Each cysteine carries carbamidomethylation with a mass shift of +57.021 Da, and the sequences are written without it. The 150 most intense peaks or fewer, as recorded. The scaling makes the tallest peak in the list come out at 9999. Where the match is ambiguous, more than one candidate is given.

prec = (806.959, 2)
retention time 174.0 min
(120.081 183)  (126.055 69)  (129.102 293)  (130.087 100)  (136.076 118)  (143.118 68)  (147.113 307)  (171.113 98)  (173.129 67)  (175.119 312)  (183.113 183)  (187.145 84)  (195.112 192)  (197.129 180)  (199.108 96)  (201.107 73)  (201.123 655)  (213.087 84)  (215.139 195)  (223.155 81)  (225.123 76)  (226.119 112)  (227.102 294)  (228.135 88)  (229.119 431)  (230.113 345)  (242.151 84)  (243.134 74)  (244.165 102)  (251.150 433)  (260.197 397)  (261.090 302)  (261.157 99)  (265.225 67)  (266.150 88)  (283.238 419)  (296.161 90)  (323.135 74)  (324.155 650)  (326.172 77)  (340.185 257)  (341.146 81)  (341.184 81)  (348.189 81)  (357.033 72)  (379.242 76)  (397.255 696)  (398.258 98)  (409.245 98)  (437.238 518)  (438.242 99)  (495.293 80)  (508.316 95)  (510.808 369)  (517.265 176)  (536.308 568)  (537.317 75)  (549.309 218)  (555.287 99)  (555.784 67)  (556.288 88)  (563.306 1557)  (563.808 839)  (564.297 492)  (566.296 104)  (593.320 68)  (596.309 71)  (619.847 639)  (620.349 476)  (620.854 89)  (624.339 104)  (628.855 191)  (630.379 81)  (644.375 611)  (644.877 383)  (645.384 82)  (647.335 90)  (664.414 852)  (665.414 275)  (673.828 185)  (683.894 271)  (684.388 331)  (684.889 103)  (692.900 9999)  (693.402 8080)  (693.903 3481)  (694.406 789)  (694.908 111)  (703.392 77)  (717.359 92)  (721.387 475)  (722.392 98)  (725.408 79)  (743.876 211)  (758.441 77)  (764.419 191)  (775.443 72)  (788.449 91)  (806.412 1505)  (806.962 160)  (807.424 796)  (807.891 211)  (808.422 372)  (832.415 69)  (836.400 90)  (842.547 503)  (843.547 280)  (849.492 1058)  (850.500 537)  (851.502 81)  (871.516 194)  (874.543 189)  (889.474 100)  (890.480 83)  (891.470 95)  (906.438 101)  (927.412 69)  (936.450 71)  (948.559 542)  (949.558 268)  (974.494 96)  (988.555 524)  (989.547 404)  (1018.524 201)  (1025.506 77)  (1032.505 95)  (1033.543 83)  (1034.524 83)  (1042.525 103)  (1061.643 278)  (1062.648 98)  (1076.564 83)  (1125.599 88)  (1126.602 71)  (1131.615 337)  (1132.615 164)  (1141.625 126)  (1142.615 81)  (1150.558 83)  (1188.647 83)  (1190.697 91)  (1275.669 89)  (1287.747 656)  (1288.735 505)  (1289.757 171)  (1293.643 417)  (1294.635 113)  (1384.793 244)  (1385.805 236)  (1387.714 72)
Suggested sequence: EVPPELVGQPAVHLK, probability 99%
Modifications: none
Monoisotopic mass: 1611.8984 Da
Precursor neutral mass: 1611.903 Da
Peak labels: 147.113 y1 | 260.197 y2 | 397.255 y3 | 664.414 y6 | 849.492 y8 | 948.559 y9 | 1061.643 y10 | 1190.697 y11 | 1287.747 y12 | 644.375 y12(2+) | 1384.793 y13 | 692.900 y13(2+) | 229.119 b2 | 326.172 b3 | 764.419 b7 | 129.102 y1-18 | 130.087 y1-17 | 379.242 y3-18 | 775.443 y7-17 | 683.894 y13-18(2+) | 684.388 y13-17(2+) | 647.335 b6-18 | 201.123 a2 | 806.962 prec(2+) | 143.118 AV-28 internal | 171.113 AV internal | 195.112 PP internal | 197.129 VP internal | 199.108 PE-28 internal | 215.139 EL-28 internal | 223.155 HL-28 internal | 225.123 EL-18 internal | 226.119 QP internal | 227.102 PE internal | 243.134 EL internal | 251.150 HL internal | 324.155 PPE internal | 340.185 PEL internal | 437.238 PPEL internal | 536.308 PPELV internal | 624.339 PELVGQ internal | 398.258 y3 13C | 438.242 PPEL internal 13C | 644.877 y12(2+) 13C | 645.384 y12(2+) 13C2 | 665.414 y6 13C | 684.889 y13-17(2+) 13C | 693.402 y13(2+) 13C | 693.903 y13(2+) 13C2 | 694.406 y13(2+) 13C3 | 850.500 y8 13C | 851.502 y8 13C2 | 949.558 y9 13C | 1062.648 y10 13C | 1385.805 y13 13C

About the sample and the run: Organism: Homo sapiens. Fragmentation was carried out by HCD.